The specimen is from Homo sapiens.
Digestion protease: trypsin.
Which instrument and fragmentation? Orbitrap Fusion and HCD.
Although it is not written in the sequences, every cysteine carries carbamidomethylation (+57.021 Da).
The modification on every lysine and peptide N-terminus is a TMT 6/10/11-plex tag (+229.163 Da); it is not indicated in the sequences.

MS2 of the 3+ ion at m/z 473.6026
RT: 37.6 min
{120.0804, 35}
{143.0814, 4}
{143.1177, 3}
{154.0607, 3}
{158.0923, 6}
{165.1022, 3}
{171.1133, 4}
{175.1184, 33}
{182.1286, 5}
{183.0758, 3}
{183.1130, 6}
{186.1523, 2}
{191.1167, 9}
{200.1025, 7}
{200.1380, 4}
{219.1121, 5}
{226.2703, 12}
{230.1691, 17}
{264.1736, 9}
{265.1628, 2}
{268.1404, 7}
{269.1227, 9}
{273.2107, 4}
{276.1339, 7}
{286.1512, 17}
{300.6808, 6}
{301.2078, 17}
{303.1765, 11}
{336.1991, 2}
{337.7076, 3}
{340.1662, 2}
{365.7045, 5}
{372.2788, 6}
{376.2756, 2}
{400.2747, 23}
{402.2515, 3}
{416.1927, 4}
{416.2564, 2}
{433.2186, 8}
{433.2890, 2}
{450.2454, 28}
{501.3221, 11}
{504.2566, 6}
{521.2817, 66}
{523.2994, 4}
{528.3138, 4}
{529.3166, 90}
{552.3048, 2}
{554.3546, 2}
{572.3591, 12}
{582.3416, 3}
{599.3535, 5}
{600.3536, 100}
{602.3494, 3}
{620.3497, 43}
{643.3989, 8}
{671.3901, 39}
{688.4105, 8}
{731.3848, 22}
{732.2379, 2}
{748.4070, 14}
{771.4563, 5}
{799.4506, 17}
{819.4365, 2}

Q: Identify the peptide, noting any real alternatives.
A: AVEAAQVAFQR (99%)

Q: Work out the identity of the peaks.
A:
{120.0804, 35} immonium F
{143.0814, 4} AA internal
{143.1177, 3} VA-CO internal
{154.0607, 3} ?
{158.0923, 6} y1-NH3
{165.1022, 3} ?
{171.1133, 4} VA internal
{175.1184, 33} y1
{182.1286, 5} ?
{183.0758, 3} ?
{183.1130, 6} ?
{186.1523, 2} ?
{191.1167, 9} AF-CO internal
{200.1025, 7} AQ internal
{200.1380, 4} ?
{219.1121, 5} AF internal
{226.2703, 12} ?
{230.1691, 17} cleaved tag
{264.1736, 9} ?
{265.1628, 2} ?
{268.1404, 7} ?
{269.1227, 9} ?
{273.2107, 4} a1
{276.1339, 7} FQ internal
{286.1512, 17} y2-NH3
{300.6808, 6} ?
{301.2078, 17} b1
{303.1765, 11} y2
{336.1991, 2} ?
{337.7076, 3} ?
{340.1662, 2} ?
{365.7045, 5} ?
{372.2788, 6} a2
{376.2756, 2} ?
{400.2747, 23} b2
{402.2515, 3} ?
{416.1927, 4} ?
{416.2564, 2} ?
{433.2186, 8} y3-NH3
{433.2890, 2} ?
{450.2454, 28} y3
{501.3221, 11} a3
{504.2566, 6} y4-NH3
{521.2817, 66} y4
{523.2994, 4} ?
{528.3138, 4} ?
{529.3166, 90} b3
{552.3048, 2} ?
{554.3546, 2} ?
{572.3591, 12} a4
{582.3416, 3} b4-H2O
{599.3535, 5} ?
{600.3536, 100} b4
{602.3494, 3} ?
{620.3497, 43} y5
{643.3989, 8} a5
{671.3901, 39} b5
{688.4105, 8} ?
{731.3848, 22} y6-NH3
{732.2379, 2} ?
{748.4070, 14} y6
{771.4563, 5} a6
{799.4506, 17} b6
{819.4365, 2} ?

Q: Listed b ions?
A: b1, b2, b3, b4, b5 and b6.

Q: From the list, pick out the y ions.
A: y1, y2, y3, y4, y5 and y6.

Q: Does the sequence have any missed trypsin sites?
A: It has none.

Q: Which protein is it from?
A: Retinaldehyde dehydrogenase 3 (ALDH1A3, P47895), residues 74 to 84.